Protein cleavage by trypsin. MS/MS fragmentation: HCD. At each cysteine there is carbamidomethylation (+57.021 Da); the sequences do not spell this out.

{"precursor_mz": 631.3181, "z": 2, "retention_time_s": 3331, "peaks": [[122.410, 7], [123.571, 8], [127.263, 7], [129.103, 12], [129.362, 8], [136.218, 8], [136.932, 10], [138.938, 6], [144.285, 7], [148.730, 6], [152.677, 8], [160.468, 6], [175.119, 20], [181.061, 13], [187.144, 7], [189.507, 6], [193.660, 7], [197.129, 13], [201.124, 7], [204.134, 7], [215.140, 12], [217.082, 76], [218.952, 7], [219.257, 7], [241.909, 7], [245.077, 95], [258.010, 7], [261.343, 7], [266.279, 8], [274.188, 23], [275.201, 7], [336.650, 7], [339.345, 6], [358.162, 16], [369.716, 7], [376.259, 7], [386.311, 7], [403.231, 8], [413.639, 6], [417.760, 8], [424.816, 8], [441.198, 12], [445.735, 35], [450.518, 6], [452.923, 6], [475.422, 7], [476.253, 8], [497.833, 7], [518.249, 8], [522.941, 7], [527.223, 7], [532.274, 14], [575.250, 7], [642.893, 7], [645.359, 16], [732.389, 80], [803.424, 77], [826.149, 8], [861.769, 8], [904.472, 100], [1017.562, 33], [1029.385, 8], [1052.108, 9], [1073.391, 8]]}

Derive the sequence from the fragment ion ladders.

The precursor is at m/z 631.3181, its charge is 2+, and its neutral mass is 1260.622 Da.

y series read C-terminus first; origin at water plus a proton (19.018):
y1 175.119: +156.101 = R
y2 274.188: +99.069 = V
y3 403.231: +129.043 = E
y4 532.274: +129.043 = E
y5 645.359: +113.085 = L/I
y6 732.389: +87.030 = S
y7 803.424: +71.035 = A
y8 904.472: +101.048 = T
y9 1017.562: +113.090 = L/I
MH+ minus the last y ion: 244.07 = a mass that would fit D + E

From a start of one proton (1.007), the b ions read from the N-terminal end:
b2 245.077: +244.070 = a mass that would fit D + E, or M(+15.99) + P
b3 358.162: +113.085 = L/I

That gives <gap 244.070>LTASLEEVR; these steps do not settle the rest. Read L as L or I.

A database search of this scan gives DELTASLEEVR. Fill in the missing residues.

DE accounts for the 244.070 gap (calc. 244.070).
The peptide's calculated mass is 1260.620 Da.

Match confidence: 99%
Assignments: y8 (904.472); b2 (245.077); y6 (732.389); y7 (803.424); a2 (217.082); y9 (1017.562); y2 (274.188); y1 (175.119); y5 (645.359); b3 (358.162); y4 (532.274); int. LT-H2O (197.129); b4-H2O (441.198); int. LT (215.140); y3 (403.231); int. SL (201.124); int. LT-CO (187.144)